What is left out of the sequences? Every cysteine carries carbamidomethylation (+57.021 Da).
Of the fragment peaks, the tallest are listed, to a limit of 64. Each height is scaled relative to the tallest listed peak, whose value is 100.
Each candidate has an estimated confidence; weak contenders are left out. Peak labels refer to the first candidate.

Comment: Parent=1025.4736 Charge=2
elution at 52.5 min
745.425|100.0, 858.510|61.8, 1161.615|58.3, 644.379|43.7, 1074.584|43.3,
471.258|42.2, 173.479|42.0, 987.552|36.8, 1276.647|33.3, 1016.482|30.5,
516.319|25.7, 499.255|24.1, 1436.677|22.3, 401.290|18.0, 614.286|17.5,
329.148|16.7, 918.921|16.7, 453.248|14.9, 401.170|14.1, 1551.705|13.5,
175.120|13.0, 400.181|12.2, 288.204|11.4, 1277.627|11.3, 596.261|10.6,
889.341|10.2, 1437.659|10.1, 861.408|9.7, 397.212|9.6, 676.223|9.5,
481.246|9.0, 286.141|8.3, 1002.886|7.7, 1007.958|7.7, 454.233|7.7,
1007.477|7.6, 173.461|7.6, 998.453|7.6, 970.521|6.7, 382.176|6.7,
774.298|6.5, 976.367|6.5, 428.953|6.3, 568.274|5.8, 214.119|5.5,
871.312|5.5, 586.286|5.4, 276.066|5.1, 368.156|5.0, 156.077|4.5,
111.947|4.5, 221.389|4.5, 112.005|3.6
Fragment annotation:
- 175.120: y1 +R
- 288.204: y2 +L
- 401.290: y3 +L
- 516.319: y4 +D
- 644.379: y5 +Q
- 745.425: y6 +T
- 858.510: y7 +L
- 987.552: y8 +E
- 1074.584: y9 +S
- 1161.615: y10 +S
- 1276.647: y11 +D
- 1436.677: y12 +C
- 1551.705: y13 +D
- 861.408: y15++ +GL
- 918.921: y16++ +D
- 214.119: b3 +GGV
- 329.148: b4 +D
- 499.255: b6 +GL
- 614.286: b7 +D
- 889.341: b9 +CD
- 976.367: b10 +S
- 970.521: y8-NH3
- 368.156: b5-H2O
- 481.246: b6-H2O
- 471.258: a6
- 586.286: a7
- 1016.482: precursor-H2O++
- 276.066: int. DC
- 286.141: int. DGL
- 401.170: int. DGLD
Assignment: GGVDGLDCDSSELTQDLLR
Reliability: 99%
Mods: only the fixed ones
Share of listed intensity explained: 77%
Bond coverage: 15 of 18
Source protein: Nucleolar protein 56 (nop56, B6K2A9)
Location: 107-125
Protein's organism: Schizosaccharomyces japonicus
Order not fixed by the main ion series: G1-V3, G5-L6

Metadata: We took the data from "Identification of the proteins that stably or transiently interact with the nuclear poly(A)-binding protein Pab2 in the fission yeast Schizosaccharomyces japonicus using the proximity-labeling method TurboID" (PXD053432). Sample species: Schizosaccharomyces japonicus. Proteins were cut into peptides with trypsin. Note that the data were acquired on Orbitrap Fusion with HCD fragmentation.